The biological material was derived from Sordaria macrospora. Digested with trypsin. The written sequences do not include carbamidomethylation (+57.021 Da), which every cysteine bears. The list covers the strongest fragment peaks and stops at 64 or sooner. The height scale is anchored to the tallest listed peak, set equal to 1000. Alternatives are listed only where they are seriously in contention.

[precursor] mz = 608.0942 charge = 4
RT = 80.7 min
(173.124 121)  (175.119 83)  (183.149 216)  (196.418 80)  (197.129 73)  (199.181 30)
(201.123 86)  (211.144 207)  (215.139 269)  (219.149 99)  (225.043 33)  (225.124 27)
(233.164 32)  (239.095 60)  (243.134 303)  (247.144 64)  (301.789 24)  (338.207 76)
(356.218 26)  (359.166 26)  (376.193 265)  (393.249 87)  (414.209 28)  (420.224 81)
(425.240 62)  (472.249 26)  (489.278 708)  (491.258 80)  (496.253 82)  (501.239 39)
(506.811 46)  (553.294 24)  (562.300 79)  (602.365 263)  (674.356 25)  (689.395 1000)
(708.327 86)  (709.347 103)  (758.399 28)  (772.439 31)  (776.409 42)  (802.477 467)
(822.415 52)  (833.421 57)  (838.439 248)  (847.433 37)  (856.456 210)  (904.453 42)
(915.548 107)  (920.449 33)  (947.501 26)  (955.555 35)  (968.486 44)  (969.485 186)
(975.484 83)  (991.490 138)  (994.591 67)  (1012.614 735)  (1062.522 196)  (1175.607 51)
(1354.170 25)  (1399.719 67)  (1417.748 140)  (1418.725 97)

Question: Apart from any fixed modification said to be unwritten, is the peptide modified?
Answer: None to report.

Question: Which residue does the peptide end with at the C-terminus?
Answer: The residue is arginine (R).

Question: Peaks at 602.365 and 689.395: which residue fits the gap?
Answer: The distance between the peaks is 87.030, which fits the residue mass of serine (S), 87.032.

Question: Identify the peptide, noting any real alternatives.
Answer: ELLSGAERPPPQAAPLLSILNSR [very high]

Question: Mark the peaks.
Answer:
- 175.119: y1
- 183.149: internal PL-CO
- 201.123: internal LS
- 211.144: internal PL
- 215.139: a2
- 225.124: b2-H2O
- 243.134: b2
- 338.207: b3-H2O
- 356.218: b3
- 359.166: y3-NH3
- 376.193: y3
- 414.209: internal GAER
- 420.224: internal PPPQ
- 425.240: b4-H2O
- 472.249: y4-NH3
- 489.278: y4
- 491.258: internal PPPQA
- 506.811: y9 2+
- 553.294: b6-H2O
- 562.300: internal PPPQAA
- 602.365: y5
- 689.395: y6
- 802.477: y7
- 838.439: b8-H2O
- 856.456: b8
- 1012.614: y9
- 1399.719: b14-H2O
- 1417.748: b14

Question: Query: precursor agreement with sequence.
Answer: Taking 608.0932 as the calculated m/z, the error equals +1.6 ppm.

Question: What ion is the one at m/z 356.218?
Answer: m/z 356.218 is b3: the first 3 residues (ELL), charge 1+.

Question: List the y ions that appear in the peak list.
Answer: y1, y3, y4, y5, y6, y7 and y9.